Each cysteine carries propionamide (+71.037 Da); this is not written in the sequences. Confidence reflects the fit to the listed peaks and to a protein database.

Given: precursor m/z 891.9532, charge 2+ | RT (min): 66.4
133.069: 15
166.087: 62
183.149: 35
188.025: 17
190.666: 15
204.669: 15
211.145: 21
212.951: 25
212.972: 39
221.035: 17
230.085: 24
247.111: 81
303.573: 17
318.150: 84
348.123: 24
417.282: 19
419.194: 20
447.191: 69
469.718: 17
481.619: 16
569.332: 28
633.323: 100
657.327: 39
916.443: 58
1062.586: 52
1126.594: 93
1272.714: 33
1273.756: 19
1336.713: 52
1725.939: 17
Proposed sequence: VM[Oxidation]AEPIPLPADPM[Oxidation]ELK
Estimated confidence: highly likely, 90%
Error: -1.4 ppm | Matched intensity: 70% | Bonds covered: 6 of 15
Fragment annotation: y5 (633.32), y8 (916.44), y10 (1126.59), y12 (1336.71), b2 (247.11), b3 (318.15), b4 (447.19), b6 (657.33), y5-CH4SO (569.33), y10-CH4SO (1062.59), y12-CH4SO (1272.71), a4 (419.19), internal PI-CO (183.15), internal PI (211.15), internal M[Oxidation]AE (348.12)

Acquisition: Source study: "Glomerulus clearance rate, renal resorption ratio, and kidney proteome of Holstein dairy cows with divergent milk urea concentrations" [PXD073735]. This one is from Bos taurus. Conditions of this sample: strain: German Holstein; material: kidney cortex and medulla; medium: total mixed ration, 15% crude protein. Digest: trypsin. Mass spectrometer used: Q Exactive HF.